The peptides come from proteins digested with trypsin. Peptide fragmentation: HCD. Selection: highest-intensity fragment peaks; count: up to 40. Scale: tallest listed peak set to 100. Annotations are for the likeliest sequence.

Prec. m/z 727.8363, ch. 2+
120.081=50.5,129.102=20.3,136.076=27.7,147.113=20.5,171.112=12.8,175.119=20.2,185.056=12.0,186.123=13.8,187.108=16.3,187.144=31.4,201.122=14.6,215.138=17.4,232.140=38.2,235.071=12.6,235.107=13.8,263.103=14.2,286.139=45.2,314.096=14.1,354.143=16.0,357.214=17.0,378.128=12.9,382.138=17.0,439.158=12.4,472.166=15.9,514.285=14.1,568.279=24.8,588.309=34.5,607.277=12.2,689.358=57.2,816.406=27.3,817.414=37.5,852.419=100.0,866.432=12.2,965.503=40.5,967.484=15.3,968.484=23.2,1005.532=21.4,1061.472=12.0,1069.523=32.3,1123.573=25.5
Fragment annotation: {"175.119": "y1 +R", "232.140": "y2 +G", "588.309": "y6", "689.358": "y7 +T", "852.419": "y8 +Y", "965.503": "y9 +L", "1123.573": "y11 +GT", "185.056": "b2-18", "314.096": "b3-18", "472.166": "b5-18", "136.076": "imm(Y)"}
Sequence: DSEGTLYTGLADGR
Match confidence: very likely
PTMs: none | Elemental formula: C60H95N17O25 | Precursor error: -7.2 ppm | Bond coverage: 7 of 13 | Source protein: Adipocyte plasma membrane-associated protein (APMAP, A0A2B4RIF1) | Observed mass: 1453.658 Da | Termini: one end was not made by the enzyme